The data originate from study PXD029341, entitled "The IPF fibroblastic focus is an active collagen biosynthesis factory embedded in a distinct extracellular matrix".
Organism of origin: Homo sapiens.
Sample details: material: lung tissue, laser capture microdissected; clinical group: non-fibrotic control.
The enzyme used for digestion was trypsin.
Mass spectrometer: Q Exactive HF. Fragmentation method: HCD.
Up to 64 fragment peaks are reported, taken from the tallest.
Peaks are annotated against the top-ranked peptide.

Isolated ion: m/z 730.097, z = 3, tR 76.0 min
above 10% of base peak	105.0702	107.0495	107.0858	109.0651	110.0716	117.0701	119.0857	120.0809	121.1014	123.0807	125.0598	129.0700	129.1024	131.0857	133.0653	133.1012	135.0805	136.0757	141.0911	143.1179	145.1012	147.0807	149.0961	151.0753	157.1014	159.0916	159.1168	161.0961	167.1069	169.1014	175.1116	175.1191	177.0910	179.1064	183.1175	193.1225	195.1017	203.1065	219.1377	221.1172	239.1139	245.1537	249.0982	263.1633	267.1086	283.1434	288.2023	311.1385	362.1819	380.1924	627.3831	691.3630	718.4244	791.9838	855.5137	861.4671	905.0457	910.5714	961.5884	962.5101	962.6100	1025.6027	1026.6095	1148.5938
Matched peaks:
110.0716: Imm-H
267.1086: b2
961.5884: y17++
288.2023: y2
627.3831: y5
905.0457: y16++
175.1191: y1
910.5714: y8
1025.6027: y9
239.1139: a2
249.0982: b2-H2O
362.1819: b3-H2O
380.1924: b3
855.5137: y15++
Peptide: HEIVQTLSLK[+14.0157]DGLIPLEIR, very low, 35%